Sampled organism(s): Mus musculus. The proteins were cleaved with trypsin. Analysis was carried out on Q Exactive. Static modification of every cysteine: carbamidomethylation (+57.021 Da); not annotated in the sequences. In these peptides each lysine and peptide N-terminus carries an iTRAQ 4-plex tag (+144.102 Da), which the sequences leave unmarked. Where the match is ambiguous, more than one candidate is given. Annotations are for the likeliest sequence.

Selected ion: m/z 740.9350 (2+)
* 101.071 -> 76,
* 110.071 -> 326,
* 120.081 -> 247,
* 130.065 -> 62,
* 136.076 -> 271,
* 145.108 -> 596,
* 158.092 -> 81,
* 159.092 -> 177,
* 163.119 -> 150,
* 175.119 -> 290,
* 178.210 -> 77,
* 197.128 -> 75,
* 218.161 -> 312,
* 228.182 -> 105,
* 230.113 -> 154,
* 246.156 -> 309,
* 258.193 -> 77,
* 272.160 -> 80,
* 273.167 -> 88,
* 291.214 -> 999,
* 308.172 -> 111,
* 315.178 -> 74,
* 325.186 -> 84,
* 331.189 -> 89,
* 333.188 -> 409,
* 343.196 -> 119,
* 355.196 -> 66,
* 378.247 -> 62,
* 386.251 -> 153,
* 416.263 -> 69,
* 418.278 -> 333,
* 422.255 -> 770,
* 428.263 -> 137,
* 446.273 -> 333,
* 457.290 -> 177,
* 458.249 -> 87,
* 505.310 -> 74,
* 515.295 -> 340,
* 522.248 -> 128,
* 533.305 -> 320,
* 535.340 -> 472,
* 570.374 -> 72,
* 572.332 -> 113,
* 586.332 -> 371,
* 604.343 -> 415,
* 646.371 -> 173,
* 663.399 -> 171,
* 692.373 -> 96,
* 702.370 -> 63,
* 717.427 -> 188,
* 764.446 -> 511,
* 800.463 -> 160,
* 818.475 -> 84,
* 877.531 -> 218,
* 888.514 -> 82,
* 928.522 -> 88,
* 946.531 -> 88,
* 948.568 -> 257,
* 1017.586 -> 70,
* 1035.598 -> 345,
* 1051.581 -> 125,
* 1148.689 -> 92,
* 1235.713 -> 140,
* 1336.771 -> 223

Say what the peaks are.
- 291.214: y1 +K
- 422.255: y2 +M
- 535.340: y3 +L
- 663.399: y4 +Q
- 764.446: y5 +T
- 877.531: y6 +L
- 948.568: y7 +A
- 1035.598: y8 +S
- 1148.689: y9 +L
- 1235.713: y10 +S
- 246.156: b1 +T
- 333.188: b2 +S
- 446.273: b3 +L
- 533.305: b4 +S
- 604.343: b5 +A
- 717.427: b6 +L
- 818.475: b7 +T
- 946.531: b8 +Q
- 646.371: y4-17
- 1017.586: y8-18
- 315.178: b2-18
- 428.263: b3-18
- 515.295: b4-18
- 586.332: b5-18
- 800.463: b7-18
- 928.522: b8-18
- 218.161: a1
- 418.278: a3
- 505.310: a4
- 230.113: TQ internal
- 272.160: LSA internal
- 325.186: LTQ-18 internal
- 343.196: LTQ internal
- 101.071: imm. Q
- 145.108: cleaved tag

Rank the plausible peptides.
TSLSALTQLMK
Match confidence: almost certain, 99%

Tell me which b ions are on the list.
b1, b2, b3, b4, b5, b6, b7 and b8.